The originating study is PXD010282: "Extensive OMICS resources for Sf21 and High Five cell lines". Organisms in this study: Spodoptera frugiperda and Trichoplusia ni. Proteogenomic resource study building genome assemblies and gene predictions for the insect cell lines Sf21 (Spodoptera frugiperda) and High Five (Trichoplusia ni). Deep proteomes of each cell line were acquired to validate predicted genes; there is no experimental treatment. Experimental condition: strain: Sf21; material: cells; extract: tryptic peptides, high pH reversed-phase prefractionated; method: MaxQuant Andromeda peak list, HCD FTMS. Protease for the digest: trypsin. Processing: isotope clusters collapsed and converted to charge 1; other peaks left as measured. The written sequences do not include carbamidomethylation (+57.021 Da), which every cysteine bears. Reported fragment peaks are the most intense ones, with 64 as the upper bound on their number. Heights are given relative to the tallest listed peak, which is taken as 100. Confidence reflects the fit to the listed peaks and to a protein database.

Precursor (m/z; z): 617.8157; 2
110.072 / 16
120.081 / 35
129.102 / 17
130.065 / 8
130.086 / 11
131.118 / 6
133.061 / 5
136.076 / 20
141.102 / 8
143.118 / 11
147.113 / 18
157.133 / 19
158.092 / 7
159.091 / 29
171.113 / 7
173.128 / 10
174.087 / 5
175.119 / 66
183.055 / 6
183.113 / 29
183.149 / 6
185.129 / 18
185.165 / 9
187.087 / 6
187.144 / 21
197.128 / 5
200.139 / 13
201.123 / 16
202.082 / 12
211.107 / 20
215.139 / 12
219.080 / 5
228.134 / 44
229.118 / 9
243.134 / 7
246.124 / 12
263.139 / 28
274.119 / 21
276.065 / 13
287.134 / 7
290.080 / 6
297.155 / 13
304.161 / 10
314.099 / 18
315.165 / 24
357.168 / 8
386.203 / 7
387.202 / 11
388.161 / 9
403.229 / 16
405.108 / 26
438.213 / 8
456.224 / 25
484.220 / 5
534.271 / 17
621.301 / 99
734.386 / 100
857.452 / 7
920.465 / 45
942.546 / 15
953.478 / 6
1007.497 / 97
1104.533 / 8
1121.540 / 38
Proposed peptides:
  INSWLSMVER | 0.99
Mods: none
Calculated mass: 1233.6176 Da
Matched intensity: 64%
Backbone bonds with an ion: 9 of 9
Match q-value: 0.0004
Measured neutral mass: 1233.617 Da
Order not fixed by the main ion series: none
Fragment annotation: 158.092 is y(1)-NH3, 159.091 is W immonium, 173.128 is internal-LS-CO, 174.087 is internal-NS-CO, 175.119 is y(1), 183.113 is internal-LS-H2O, 200.139 is a(2), 201.123 is internal-LS, 202.082 is internal-NS, 211.107 is b(2)-NH3, 219.080 is internal-SM, 228.134 is b(2), 229.118 is internal-VE, 246.124 is internal-SW-CO, 274.119 is internal-SW, 287.134 is y(2)-NH3, 297.155 is b(3)-H2O, 304.161 is y(2), 315.165 is b(3), 386.203 is y(3)-NH3, 387.202 is internal-SWL, 388.161 is internal-NSW, 403.229 is y(3), 484.220 is b(4)-NH3, 534.271 is y(4), 621.301 is y(5), 734.386 is y(6), 920.465 is y(7), 1007.497 is y(8), 1121.540 is y(9)